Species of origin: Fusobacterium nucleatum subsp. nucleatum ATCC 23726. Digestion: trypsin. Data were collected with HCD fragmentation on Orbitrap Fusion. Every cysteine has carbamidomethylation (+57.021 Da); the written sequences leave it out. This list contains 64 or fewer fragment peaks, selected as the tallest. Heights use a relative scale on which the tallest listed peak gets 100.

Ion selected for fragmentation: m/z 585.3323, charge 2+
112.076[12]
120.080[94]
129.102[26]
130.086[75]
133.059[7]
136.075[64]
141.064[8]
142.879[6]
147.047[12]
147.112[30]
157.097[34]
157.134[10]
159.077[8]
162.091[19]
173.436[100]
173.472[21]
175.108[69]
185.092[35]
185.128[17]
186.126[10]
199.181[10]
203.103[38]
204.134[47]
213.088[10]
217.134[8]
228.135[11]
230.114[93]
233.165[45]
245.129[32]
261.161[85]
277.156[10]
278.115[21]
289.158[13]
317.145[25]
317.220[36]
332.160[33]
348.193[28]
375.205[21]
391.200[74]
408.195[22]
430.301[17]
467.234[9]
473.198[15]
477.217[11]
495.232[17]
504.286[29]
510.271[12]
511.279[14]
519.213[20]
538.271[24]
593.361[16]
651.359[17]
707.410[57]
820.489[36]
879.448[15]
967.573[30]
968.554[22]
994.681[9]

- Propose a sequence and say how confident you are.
  TTFINYLIGK - 99%

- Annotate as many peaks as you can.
  120.08 is F immonium; 130.09 is y1-NH3; 391.20 is int. INY; 175.11 is a2; 136.08 is Y immonium; 707.41 is y6; 204.13 is y2; 203.10 is b2; 820.49 is y7; 317.22 is y3; 185.09 is b2-H2O; 332.16 is b3-H2O; 147.11 is y1; 967.57 is y8; 129.10 is y1-H2O; 375.21 is int. FIN; 430.30 is y4; 593.36 is y5

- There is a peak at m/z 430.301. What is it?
  m/z 430.301 is assigned as y4, that is, the last 4 residues (LIGK), charge 1+.

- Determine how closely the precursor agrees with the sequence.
  Since the calculated m/z is 585.3319, the error works out to +0.7 ppm.

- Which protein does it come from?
  Lipid-A-disaccharide synthase (lpxB, D5RAK6), residues 271 to 280.

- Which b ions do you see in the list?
  b2.